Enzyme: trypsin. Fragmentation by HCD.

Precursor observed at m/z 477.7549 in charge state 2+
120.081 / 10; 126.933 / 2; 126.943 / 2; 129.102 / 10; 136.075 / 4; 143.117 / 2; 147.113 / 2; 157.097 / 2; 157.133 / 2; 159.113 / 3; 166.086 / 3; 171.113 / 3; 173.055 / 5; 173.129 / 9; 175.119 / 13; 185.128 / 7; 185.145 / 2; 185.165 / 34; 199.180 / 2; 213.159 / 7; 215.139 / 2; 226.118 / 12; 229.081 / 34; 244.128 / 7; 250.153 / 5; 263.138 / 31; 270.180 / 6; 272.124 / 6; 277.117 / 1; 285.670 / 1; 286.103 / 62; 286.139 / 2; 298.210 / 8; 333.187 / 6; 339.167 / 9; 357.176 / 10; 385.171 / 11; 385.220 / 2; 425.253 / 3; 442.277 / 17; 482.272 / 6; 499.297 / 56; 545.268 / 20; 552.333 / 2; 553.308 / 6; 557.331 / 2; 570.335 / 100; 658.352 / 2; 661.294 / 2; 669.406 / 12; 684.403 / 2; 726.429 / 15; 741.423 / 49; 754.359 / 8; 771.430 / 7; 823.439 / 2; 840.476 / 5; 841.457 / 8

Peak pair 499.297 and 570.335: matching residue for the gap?
That is a gap of 71.038, so it matches alanine (A) (residue mass 71.037).

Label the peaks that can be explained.
175.119 = y1, 499.297 = y4, 250.153 = y4^2, 570.335 = y5, 285.670 = y5^2, 669.406 = y6, 726.429 = y7, 841.457 = y8, 229.081 = b2, 286.103 = b3, 385.171 = b4, 385.220 = y3-NH3, 482.272 = y4-NH3, 553.308 = y5-NH3, 823.439 = y8-H2O, 357.176 = a4, 129.102 = internal-GV-CO, 143.117 = internal-VA-CO, 157.097 = internal-GV, 171.113 = internal-VA, 173.055 = internal-DG, 272.124 = internal-DGV

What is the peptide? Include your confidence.
(ac)-ADGVAPNLR [high, 99%]
Probable second peptide in the scan: LVGLEPGLR (2+, m/z 477.29): 213.159 = b2, 270.180 = b3, 442.277 = y4, 684.403 = y6, 741.423 = y7